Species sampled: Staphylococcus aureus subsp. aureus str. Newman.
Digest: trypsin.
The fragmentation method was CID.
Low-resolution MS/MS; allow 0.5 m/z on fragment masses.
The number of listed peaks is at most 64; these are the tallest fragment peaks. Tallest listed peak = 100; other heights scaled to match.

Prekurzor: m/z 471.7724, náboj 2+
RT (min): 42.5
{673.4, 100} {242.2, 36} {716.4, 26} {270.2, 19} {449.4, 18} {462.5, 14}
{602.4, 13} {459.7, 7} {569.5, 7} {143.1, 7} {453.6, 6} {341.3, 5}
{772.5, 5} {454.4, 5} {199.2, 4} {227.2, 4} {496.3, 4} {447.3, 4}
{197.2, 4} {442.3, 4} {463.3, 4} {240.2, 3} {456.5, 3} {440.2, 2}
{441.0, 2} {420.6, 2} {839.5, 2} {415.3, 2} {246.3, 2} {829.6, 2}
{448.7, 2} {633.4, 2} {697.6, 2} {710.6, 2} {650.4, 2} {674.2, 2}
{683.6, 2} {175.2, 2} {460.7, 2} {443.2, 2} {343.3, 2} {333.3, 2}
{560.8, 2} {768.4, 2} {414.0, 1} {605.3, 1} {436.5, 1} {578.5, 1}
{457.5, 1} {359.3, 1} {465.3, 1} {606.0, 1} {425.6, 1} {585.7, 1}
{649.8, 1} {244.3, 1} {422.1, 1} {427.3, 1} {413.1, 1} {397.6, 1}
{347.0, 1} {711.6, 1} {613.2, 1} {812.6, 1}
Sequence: [+57.0215]-LVAENIAR
Estimated probability: 0.70
Observed mass: 941.530 Da
Annotation:
- a1, 143.1
- a2, 242.2
- y2, 246.3
- b2, 270.2
- a4, 442.3
- p-H2O 2+, 462.5
- y5, 602.4
- y6, 673.4
- y7, 772.5